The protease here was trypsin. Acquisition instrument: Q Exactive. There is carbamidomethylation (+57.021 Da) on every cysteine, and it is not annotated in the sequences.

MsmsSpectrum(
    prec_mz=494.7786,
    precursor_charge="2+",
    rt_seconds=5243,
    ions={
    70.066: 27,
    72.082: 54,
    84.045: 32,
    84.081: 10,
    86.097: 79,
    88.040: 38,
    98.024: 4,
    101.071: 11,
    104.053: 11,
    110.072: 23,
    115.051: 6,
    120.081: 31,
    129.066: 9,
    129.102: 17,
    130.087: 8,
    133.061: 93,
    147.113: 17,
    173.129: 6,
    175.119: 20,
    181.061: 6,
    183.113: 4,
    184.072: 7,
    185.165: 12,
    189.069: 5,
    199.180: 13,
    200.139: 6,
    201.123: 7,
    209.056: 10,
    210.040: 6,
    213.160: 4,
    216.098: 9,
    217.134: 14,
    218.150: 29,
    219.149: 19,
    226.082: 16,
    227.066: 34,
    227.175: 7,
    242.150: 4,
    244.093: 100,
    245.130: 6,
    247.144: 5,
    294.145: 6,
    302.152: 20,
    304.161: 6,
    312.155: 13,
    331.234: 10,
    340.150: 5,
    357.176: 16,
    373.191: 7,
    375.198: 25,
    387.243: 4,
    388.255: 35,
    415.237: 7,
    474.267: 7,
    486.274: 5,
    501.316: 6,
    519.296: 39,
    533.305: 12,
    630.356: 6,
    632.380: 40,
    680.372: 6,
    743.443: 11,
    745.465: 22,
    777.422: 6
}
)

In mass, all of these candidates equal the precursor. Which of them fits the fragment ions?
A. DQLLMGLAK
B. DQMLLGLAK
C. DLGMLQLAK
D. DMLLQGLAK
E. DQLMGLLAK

A. Matched fragment ions of the b and y series: 9 for A, 6 for B, 3 for C, 4 for D and 7 for E.

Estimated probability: 99%
Peak assignments: 147.113 (y(1)+), 218.150 (y(2)+), 331.234 (y(3)+), 388.255 (y(4)+), 519.296 (y(5)+), 632.380 (y(6)+), 745.465 (y(7)+), 244.093 (b(2)+), 357.176 (b(3)+), 129.102 (y(1)-H2O+), 130.087 (y(1)-NH3+), 200.139 (y(2)-H2O+), 201.123 (y(2)-NH3+), 226.082 (b(2)-H2O+), 227.066 (b(2)-NH3+), 340.150 (b(3)-NH3+), 88.040 (a(1)+), 216.098 (a(2)+), 189.069 (internal MG), 199.180 (internal LL-CO), 227.175 (internal LL), 242.150 (internal QL), 245.130 (internal LM), 302.152 (internal LMG), 373.191 (internal MGLA), 415.237 (internal LLMG), 486.274 (internal QLLM), 84.045 (Imm-Q-NH3), 84.081 (Imm-K-NH3), 86.097 (Imm-L/I), 101.071 (Imm-Q), 104.053 (Imm-M)